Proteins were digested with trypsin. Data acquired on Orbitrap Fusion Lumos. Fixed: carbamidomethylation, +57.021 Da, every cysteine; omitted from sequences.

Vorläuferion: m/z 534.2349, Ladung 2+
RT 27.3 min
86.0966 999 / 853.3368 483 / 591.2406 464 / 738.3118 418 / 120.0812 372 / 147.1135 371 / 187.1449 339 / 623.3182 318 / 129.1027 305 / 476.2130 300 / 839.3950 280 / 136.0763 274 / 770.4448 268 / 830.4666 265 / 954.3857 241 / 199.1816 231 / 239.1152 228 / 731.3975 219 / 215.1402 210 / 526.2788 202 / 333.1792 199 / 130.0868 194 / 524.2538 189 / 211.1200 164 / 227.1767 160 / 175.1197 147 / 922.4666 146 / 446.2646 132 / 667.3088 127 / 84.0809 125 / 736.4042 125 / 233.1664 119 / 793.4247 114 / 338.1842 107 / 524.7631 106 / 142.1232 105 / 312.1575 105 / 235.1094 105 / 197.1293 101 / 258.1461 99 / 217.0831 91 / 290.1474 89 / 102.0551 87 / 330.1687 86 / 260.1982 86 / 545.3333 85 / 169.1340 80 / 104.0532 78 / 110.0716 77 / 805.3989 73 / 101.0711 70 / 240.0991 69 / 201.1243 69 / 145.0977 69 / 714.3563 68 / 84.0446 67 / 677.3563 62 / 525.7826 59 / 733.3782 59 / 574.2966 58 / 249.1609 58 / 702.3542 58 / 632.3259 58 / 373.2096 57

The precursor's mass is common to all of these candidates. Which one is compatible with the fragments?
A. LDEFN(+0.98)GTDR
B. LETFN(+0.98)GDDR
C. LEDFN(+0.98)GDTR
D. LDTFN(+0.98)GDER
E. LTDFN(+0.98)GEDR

Option E: LTDFN(+0.98)GEDR. b and y ions matched: 3 for A, 3 for B, 2 for C, 6 for D and 9 for E.

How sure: firm
Assignments: immonium E-H2O 84.0446, immonium L/I 86.0966, immonium E 102.0551, immonium F 120.0812, y1 175.1197, a2 187.1449, b2-H2O 197.1293, b2 215.1402, y2 290.1474, b3-H2O 312.1575, b3 330.1687, y4 476.2130, y5 591.2406, y6 738.3118, y7 853.3368, y8 954.3857